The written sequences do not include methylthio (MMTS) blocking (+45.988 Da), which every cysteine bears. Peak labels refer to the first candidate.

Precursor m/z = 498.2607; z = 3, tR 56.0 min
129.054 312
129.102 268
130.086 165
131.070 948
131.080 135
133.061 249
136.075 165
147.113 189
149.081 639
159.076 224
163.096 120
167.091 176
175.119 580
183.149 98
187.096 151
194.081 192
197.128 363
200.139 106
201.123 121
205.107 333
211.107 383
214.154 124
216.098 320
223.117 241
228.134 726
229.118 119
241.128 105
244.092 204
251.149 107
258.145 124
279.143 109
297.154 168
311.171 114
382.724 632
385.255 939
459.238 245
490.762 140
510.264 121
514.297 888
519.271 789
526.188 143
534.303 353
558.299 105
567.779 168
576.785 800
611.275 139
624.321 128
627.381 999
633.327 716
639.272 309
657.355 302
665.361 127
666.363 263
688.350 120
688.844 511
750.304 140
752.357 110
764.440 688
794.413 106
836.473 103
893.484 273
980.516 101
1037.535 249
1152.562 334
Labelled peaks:
  175.119 y1
  200.139 a2
  201.123 internal LD-CO
  211.107 b2-NH3
  228.134 b2
  229.118 internal LD
  251.149 internal HI
  382.724 y6²⁺
  385.255 y3
  490.762 y8²⁺
  510.264 y9-H2O²⁺
  514.297 y4
  519.271 y9²⁺
  567.779 y10-H2O²⁺
  576.785 y10²⁺
  624.321 y11-H2O²⁺
  627.381 y5
  633.327 y11²⁺
  688.350 y12-H2O²⁺
  688.844 y12-NH3²⁺
  764.440 y6
  893.484 y7
  980.516 y8
  1037.535 y9
  1152.562 y10
Likeliest peptide: VQLDGSEHIEPIR (0.99)
PTMs: none | Cleavages seen: 10 of 12 | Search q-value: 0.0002 | From protein: non-specific serine/threonine protein kinase (AXG93_2587s1380, A0A176WSA1) | Position in protein: 690-702 | Precursor neutral mass: 1491.760 Da | Cleavage: one end was not made by the enzyme | Stretches of unproven order: V1-Q2, P11-I12

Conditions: The biological source of the sample is Marchantia polymorpha. Peptides were produced with trypsin as the protease. MS2 spectra: HCD, acquired on Orbitrap Exploris 480.